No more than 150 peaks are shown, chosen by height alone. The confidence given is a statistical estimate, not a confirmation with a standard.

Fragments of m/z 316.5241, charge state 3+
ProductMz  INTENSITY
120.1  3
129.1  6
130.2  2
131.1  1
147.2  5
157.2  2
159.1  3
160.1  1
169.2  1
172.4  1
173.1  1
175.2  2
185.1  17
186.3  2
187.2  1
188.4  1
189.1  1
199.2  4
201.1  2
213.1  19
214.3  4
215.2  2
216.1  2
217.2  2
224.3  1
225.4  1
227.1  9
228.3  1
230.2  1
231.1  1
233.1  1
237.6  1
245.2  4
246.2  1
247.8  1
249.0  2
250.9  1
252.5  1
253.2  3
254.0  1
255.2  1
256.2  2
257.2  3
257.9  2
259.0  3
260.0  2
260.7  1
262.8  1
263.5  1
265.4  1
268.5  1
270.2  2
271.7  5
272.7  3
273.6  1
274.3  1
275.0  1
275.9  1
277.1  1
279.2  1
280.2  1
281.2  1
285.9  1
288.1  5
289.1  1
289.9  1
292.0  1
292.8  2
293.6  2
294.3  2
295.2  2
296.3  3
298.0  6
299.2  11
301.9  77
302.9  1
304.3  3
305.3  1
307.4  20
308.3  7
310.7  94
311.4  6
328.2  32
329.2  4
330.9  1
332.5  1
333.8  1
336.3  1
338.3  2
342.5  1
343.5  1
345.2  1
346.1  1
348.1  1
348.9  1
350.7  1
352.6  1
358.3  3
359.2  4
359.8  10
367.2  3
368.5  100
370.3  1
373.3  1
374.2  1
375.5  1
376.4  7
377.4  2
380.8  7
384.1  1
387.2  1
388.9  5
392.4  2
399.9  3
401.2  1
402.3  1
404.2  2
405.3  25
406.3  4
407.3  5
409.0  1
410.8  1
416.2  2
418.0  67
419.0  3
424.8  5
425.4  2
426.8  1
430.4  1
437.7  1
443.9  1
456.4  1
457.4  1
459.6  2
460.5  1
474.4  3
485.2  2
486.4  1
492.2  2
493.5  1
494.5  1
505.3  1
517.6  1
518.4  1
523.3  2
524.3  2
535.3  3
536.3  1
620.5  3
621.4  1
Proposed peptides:
1) IVNTLLM[Oxidation]K (0.98)
Modified residues: oxidation on M7
Formula: C42H78N10O12S
Theoretical neutral mass: 946.5521 Da
Precursor mass error: -1.8 ppm
Backbone bonds with an ion: 5 of 7
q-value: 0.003
Residues the ladder does not order: N3-L5
Fragment ions: y1+ at 147.2; a2+ at 185.1; b2+ at 213.1; a3+ at 299.2; precursor-H2O+++ at 310.7; b6++ at 328.2; y6++ at 368.5; y3+ at 407.3; y7++ at 418.0

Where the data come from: The study covers Bathymodiolus thermophilus and Bathymodiolus azoricus. Sample details: material: gill tissue. Enzyme: trypsin. Fragment masses are of low resolution, good to about 0.5 m/z.